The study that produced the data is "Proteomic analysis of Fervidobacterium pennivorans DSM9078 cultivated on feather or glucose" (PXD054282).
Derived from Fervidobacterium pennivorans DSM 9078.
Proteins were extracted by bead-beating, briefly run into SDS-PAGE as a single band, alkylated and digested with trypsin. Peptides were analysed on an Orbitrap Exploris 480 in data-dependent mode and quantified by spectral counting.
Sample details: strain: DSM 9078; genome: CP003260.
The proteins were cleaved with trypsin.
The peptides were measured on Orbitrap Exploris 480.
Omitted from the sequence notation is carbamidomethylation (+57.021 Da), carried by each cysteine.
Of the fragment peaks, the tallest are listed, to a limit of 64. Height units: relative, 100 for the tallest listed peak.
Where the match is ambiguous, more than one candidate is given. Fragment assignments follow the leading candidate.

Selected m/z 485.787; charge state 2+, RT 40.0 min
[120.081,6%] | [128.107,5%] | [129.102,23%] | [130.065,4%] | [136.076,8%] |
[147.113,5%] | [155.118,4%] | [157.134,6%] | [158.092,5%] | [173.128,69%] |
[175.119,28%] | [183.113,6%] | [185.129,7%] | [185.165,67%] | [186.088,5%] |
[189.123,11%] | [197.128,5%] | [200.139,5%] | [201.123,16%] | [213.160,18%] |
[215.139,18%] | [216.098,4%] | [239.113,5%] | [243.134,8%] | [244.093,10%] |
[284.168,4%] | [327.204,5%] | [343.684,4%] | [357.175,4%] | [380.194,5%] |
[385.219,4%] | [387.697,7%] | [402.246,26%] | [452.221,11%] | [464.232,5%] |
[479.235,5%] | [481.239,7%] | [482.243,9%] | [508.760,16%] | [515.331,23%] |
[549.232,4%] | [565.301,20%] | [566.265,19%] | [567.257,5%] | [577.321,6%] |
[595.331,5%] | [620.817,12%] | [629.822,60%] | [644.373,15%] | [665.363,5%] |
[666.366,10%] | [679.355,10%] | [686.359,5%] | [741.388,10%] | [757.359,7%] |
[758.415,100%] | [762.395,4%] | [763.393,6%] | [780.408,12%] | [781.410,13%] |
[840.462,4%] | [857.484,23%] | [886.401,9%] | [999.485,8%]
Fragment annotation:
175.119: y1
402.246: y4
515.331: y5
644.373: y6
758.415: y7
857.484: y8
213.160: b2
327.204: b3
158.092: y1-NH3
385.219: y4-NH3
741.388: y7-NH3
840.462: y8-NH3
665.363: b7-H2O
185.165: a2
357.175: int(NEI)
Putative peptide: IVNEIGGIR, 99%
Modifications: none | Explained intensity: 39% | Cleavages seen: 6 of 8 | Protein: Fe-S oxidoreductase (Ferpe_0955, H9UC22) | Taxon: Fervidobacterium pennivorans